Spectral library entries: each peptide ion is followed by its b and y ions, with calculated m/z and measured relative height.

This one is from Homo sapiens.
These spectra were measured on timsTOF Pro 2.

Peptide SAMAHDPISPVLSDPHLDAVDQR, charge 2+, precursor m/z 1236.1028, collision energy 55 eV
303.178 <0.44> (y2+)
498.213 <0.43> (b5+)
588.310 <0.60> (y5+)
613.240 <0.66> (b6+)
703.337 <0.68> (y6+)
816.421 <0.82> (y7+)
823.377 <0.22> (b8+)
910.409 <0.33> (b9+)
1050.533 <0.43> (y9+)
1106.530 <0.53> (b11+)
1165.560 <1.00> (y10+)
1421.673 <0.59> (b14+)

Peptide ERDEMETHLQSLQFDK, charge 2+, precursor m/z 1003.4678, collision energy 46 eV
262.140 <1.00> (y2+)
409.208 <0.58> (y3+)
537.267 <0.33> (y4+)
661.261 <0.58> (b5+)
737.383 <0.22> (y6+)
790.304 <0.41> (b6+)
865.441 <0.83> (y7+)
891.351 <0.45> (b7+)
1141.494 <0.59> (b9+)
1216.632 <0.40> (y10+)
1269.553 <0.59> (b10+)

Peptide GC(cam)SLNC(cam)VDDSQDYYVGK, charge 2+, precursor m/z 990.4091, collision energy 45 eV
204.134 <0.46> (y2+)
218.059 <0.33> (b2+)
303.203 <0.51> (y3+)
305.091 <0.28> (b3+)
418.175 <0.31> (b4+)
466.266 <1.00> (y4+)
532.218 <0.40> (b5+)
629.329 <0.58> (y5+)
692.249 <0.43> (b6+)
744.356 <0.33> (y6+)
791.317 <0.43> (b7+)
872.415 <0.48> (y7+)
906.344 <0.15> (b8+)
959.447 <0.30> (y8+)
1021.371 <0.21> (b9+)
1074.474 <0.45> (y9+)
1108.403 <0.19> (b10+)
1189.501 <0.49> (y10+)
1288.569 <0.20> (y11+)
1351.489 <0.24> (b12+)
1448.600 <0.28> (y12+)
1562.643 <0.30> (y13+)
1675.727 <0.13> (y14+)

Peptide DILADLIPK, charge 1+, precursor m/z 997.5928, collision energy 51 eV
342.202 <0.42> (b3+)
413.239 <0.82> (b4+)
470.334 <0.68> (y4+)
528.266 <0.87> (b5+)
585.361 <1.00> (y5+)
641.350 <0.62> (b6+)
754.435 <0.44> (b7+)
769.482 <0.48> (y7+)

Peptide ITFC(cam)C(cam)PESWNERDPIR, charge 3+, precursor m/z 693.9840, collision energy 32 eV
385.256 <0.50> (y3+)
586.794 <0.58> (y9++)
699.842 <0.50> (y11++)
779.857 <0.50> (y12++)
859.872 <1.00> (y13++)
933.406 <0.60> (y14++)
983.930 <0.05> (y15++)

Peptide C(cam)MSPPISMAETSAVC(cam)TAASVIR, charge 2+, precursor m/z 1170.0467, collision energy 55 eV
387.271 <0.94> (y3+)
686.300 <0.65> (b6+)
877.456 <0.52> (y8+)
904.373 <0.67> (b8+)
975.410 <0.84> (b9+)
1047.562 <1.00> (y10+)
1134.594 <0.45> (y11+)
1235.641 <0.78> (y12+)
1653.793 <0.27> (y16+)

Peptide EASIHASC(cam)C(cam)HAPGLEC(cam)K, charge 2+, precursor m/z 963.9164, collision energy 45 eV
436.186 <0.40> (y3+)
538.262 <0.58> (b5+)
549.270 <0.12> (y4+)
606.292 <0.67> (y5+)
609.299 <0.77> (b6+)
696.331 <0.90> (b7+)
703.344 <0.64> (y6+)
774.381 <0.45> (y7+)
911.440 <0.68> (y8+)
1016.392 <0.36> (b9+)
1153.451 <1.00> (b10+)
1224.488 <0.53> (b11+)
1318.534 <0.36> (y11+)
1321.541 <0.66> (b12+)
1389.571 <0.40> (y12+)

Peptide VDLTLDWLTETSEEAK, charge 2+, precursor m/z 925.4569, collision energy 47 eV
215.103 <1.00> (b2+)
542.318 <0.66> (b5+)
657.345 <0.73> (b6+)
664.315 <0.51> (y6+)
793.357 <0.54> (y7+)
843.425 <0.67> (b7+)
894.405 <0.92> (y8+)
1007.489 <0.74> (y9+)
1193.568 <0.23> (y10+)
1308.595 <0.15> (y11+)

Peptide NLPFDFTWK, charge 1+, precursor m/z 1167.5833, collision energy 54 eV
434.240 <0.86> (y3+)
581.308 <0.61> (y4+)
587.282 <0.59> (b5+)
696.335 <0.41> (y5+)
734.351 <1.00> (b6+)
940.456 <0.35> (y7+)
1021.478 <0.40> (b8+)
1053.540 <0.10> (y8+)

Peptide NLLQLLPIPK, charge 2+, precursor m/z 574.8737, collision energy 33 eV
228.134 <0.39> (b2+)
244.166 <0.51> (y2+)
341.218 <0.58> (b3+)
454.302 <0.69> (y4+)
567.386 <0.65> (y5+)
582.361 <0.73> (b5+)
680.471 <1.00> (y6+)
695.445 <0.58> (b6+)
792.498 <0.67> (b7+)
808.529 <0.49> (y7+)
921.613 <0.68> (y8+)

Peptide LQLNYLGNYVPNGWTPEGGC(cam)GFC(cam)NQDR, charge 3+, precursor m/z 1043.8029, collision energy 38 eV
418.204 <0.38> (y3+)
532.247 <0.37> (y4+)
585.724 <0.54> (y10++)
632.340 <0.43> (b5+)
692.278 <0.54> (y5+)
698.772 <1.00> (y12++)
745.424 <0.24> (b6+)
749.296 <0.79> (y13++)
802.446 <0.22> (b7+)
870.846 <0.25> (y15++)
896.368 <0.34> (y7+)
916.489 <0.28> (b8+)
927.868 <0.52> (y16++)
976.394 <0.56> (y17++)
1025.928 <0.38> (y18++)
1079.552 <0.14> (b9+)
1107.460 <0.36> (y19++)
1113.420 <0.33> (y9+)
1164.481 <0.65> (y20++)
1170.442 <0.45> (y10+)
1178.620 <0.35> (b10+)
1192.992 <0.27> (y21++)
1249.534 <0.29> (y22++)
1396.537 <0.27> (y12+)
1497.585 <0.04> (y13+)
1632.817 <0.33> (b14+)

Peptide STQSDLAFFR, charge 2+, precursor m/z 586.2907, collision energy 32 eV
469.256 <0.59> (y3+)
540.293 <0.52> (y4+)
653.377 <1.00> (y5+)
768.404 <0.90> (y6+)
855.436 <0.74> (y7+)
983.495 <0.46> (y8+)
1084.542 <0.43> (y9+)

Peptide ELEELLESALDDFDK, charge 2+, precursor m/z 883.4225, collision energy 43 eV
243.134 <0.33> (b2+)
262.140 <0.10> (y2+)
372.177 <0.28> (b3+)
409.208 <0.27> (y3+)
501.219 <0.27> (b4+)
524.235 <0.45> (y4+)
614.303 <0.57> (b5+)
639.262 <0.30> (y5+)
727.387 <0.29> (b6+)
752.346 <0.24> (y6+)
823.383 <0.06> (y7+)
856.430 <0.47> (b7+)
910.415 <1.00> (y8+)
943.462 <0.16> (b8+)
1039.458 <0.45> (y9+)
1152.542 <0.43> (y10+)
1265.626 <0.14> (y11+)
1394.669 <0.29> (y12+)
1523.711 <0.15> (y13+)